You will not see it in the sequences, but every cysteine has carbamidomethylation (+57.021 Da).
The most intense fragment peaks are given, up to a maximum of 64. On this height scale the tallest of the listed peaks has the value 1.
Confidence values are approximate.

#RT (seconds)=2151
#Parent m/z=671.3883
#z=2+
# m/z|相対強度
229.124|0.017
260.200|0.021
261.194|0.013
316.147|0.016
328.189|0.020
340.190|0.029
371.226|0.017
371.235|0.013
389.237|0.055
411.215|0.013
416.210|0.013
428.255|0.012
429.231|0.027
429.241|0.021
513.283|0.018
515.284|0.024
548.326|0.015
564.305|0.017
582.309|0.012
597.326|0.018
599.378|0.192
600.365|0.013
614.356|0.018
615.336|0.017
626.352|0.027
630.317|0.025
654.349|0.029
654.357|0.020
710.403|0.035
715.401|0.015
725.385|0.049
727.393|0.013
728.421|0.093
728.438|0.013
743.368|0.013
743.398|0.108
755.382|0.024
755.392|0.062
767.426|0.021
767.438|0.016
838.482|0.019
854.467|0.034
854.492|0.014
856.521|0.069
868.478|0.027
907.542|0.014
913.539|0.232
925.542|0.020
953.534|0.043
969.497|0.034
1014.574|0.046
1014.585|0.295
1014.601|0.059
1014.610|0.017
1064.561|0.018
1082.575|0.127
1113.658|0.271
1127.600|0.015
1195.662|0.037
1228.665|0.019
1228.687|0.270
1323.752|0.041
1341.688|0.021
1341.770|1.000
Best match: IDVTGKEPIEIK, probability 99%
Mods: none
Calculated monoisotopic mass: 1340.7551 Da
Bond coverage: 10 of 11
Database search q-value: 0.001
Neutral mass: 1340.762 Da
Peptide ends: one end was not made by the enzyme
Order taken from the database: P8-I9
Ions assigned:
y2: 260.200
b3: 328.189
int EPI: 340.190
y3-H2O: 371.226
y3: 389.237
b4: 429.231
y10-H2O²⁺: 548.326
b6-NH3: 597.326
y5: 599.378
b6: 614.356
y6-H2O: 710.403
a7: 715.401
b7-H2O: 725.385
y6: 728.421
b7: 743.398
y7: 856.521
y8: 913.539
a9: 925.542
b9: 953.534
y9: 1014.585
b10-H2O: 1064.561
b10: 1082.575
y10: 1113.658
b11: 1195.662
y11: 1228.687
parent: 1341.770

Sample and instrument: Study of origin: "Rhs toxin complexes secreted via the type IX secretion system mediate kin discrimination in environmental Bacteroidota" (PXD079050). Source species: Chryseobacterium nematophagum. Experimental condition: material: culture supernatant (secreted proteins); time: overnight culture; extract: TCA precipitation. Enzymatic digestion was performed using trypsin. For these measurements the instrument was timsTOF HT.